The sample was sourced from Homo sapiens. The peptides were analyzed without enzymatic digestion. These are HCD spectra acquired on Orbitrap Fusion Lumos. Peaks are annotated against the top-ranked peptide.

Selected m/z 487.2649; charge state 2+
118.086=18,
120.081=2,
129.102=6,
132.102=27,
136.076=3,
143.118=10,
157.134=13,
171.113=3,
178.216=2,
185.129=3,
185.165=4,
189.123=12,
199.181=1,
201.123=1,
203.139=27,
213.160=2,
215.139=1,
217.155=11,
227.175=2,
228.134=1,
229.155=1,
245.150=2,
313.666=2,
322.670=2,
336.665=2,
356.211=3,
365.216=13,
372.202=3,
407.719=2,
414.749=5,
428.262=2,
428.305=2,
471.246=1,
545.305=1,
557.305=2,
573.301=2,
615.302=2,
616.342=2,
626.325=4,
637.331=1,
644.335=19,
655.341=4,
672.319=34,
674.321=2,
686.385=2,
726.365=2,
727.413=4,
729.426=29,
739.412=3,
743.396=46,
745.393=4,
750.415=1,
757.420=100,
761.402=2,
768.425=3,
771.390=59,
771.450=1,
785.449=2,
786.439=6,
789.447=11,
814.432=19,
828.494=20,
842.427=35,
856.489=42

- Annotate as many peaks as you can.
  b7 (771.390); a7 (743.396); b8 (842.427); b6 (672.319); y2 (203.139); y1 (132.102); a8 (814.432); y2-18 (185.129); b5 (615.302); b6^2 (336.665); int(GVA) (228.134); b3 (471.246)

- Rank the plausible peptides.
    RQWSGGVAI (99%)

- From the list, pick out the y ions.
  y1 and y2.

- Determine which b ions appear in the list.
  b3, b5, b6, b7 and b8.